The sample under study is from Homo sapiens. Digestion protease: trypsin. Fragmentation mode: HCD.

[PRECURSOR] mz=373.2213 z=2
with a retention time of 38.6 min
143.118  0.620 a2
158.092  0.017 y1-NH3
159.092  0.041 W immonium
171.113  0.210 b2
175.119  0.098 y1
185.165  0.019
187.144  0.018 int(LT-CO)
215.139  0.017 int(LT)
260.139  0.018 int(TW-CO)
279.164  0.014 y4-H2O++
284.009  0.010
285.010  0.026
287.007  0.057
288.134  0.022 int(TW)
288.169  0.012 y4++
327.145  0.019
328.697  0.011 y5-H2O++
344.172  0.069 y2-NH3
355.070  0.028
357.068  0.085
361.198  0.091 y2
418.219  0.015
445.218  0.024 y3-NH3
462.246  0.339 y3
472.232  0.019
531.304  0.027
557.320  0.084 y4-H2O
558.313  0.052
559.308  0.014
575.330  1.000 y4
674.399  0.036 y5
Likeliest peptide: AVLTWR
Certainty: very high, 99%
Mods: none
Bond coverage: 5 of 5
Protein match: Intraflagellar transport protein 122 homolog (IFT122, Q9HBG6)
Residues: 3-8
Protein's organism: Homo sapiens
Order not shown by the fragments: none